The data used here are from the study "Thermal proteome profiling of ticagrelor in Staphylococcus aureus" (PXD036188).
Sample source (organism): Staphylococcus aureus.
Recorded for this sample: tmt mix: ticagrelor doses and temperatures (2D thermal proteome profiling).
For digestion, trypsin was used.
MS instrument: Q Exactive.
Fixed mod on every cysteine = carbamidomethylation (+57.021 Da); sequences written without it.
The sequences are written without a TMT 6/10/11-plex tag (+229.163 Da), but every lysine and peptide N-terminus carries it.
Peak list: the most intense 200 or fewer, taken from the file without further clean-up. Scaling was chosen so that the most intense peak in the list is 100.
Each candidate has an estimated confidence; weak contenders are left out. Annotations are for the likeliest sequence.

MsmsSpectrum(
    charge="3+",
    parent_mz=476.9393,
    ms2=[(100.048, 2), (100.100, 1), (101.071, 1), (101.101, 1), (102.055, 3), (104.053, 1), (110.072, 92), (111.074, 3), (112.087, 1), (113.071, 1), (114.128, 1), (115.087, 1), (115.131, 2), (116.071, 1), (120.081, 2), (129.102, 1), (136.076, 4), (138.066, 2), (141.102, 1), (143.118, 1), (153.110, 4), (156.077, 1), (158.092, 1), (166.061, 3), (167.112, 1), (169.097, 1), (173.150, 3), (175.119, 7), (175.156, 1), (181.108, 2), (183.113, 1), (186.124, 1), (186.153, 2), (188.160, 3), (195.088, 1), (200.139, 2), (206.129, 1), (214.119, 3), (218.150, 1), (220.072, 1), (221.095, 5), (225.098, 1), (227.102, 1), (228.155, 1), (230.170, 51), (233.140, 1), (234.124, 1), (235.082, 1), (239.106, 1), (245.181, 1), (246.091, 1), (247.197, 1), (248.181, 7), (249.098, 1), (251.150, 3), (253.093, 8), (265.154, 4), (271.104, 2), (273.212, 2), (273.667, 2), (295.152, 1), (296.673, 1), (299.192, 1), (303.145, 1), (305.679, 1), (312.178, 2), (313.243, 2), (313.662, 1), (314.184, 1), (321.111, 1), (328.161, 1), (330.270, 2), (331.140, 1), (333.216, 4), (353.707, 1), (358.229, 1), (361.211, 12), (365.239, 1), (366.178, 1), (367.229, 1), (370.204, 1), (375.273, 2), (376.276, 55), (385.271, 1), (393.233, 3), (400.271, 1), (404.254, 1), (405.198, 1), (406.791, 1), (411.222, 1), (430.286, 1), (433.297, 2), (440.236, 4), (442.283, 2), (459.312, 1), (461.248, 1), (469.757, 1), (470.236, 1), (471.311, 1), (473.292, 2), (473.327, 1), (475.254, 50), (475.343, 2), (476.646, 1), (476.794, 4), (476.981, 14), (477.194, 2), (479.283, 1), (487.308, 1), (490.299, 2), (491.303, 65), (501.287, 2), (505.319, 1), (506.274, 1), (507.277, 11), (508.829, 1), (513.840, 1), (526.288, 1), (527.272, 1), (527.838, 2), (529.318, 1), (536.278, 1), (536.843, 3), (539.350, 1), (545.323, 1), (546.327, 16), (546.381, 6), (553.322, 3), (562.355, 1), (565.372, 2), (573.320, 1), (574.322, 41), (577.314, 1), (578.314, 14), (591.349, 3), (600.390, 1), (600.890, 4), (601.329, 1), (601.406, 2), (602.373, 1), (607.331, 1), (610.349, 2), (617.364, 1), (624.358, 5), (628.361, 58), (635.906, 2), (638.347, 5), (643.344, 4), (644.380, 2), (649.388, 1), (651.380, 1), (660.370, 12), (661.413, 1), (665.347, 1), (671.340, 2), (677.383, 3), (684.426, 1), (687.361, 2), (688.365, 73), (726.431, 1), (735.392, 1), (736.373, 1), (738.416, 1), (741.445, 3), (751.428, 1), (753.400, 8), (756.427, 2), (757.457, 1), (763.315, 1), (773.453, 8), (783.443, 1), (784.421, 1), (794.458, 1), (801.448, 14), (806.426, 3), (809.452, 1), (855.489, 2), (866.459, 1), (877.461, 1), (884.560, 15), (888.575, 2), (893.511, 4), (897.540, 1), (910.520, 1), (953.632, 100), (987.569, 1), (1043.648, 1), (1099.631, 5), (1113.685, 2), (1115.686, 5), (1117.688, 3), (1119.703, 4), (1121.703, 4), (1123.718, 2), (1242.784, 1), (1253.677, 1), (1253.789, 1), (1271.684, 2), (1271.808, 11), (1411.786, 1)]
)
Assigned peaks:
* 376.276 = y1
* 491.303 = y2
* 628.361 = y3
* 741.445 = y4
* 855.489 = y5
* 361.211 = b1
* 475.254 = b2
* 574.322 = b3
* 688.365 = b4
* 801.448 = b5
* 469.757 = b6 2+
* 527.272 = b7 2+
* 473.292 = y2-H2O
* 610.349 = y3-H2O
* 305.679 = y3-H2O 2+
* 526.288 = y7-NH3 2+
* 671.340 = b4-NH3
* 783.443 = b5-H2O
* 784.421 = b5-NH3
* 461.248 = b6-NH3 2+
* 333.216 = a1
* 546.327 = a3
* 660.370 = a4
* 773.453 = a5
* 186.124 = NV-CO internal
* 214.119 = NV internal
* 225.098 = HD-CO internal
* 251.150 = IH internal
* 253.093 = HD internal
* 328.161 = NVN internal
* 366.178 = IHD internal
* 104.053 = M immonium
* 110.072 = H immonium
* 230.170 = whole tag
* 111.074 = H immonium M+1
Proposed sequence: MNVNIHDK [almost certain]
Modified residues: only the fixed ones
Calculated mass: 1427.7961 Da
Precursor mass error: +0.0 ppm
Share of listed intensity explained: 57%
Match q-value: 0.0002
Neutral mass: 1427.796 Da
Stretches of unproven order: none